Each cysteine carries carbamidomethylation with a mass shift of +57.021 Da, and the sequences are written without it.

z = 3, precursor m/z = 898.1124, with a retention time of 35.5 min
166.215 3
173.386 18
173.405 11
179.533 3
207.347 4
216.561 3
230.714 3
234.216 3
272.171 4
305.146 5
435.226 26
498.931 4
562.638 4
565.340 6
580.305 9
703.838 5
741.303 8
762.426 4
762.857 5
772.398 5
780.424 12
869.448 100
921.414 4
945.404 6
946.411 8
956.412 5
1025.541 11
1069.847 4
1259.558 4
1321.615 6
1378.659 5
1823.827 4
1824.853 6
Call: VTPPAVSQPANDDLDFGVPGVQSEPR
ID confidence: 60%
Runners-up: other (40%)
Ion assignments: 272.171 y2; 435.226 y8 2+; 565.340 b6; 762.426 b8-H2O; 772.398 y7; 780.424 b8; 869.448 y8; 1025.541 y10

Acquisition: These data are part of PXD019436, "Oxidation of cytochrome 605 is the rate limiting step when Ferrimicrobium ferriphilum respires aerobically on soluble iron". Organism: Ferrimicrobium acidiphilum DSM 19497. Conditions of this sample: run type: fraction series; strain: DSM 19497; material: cells; fraction: basic reverse phase fraction 08. Proteins were subjected to digestion with trypsin. How were the spectra acquired? On Orbitrap Fusion, using HCD.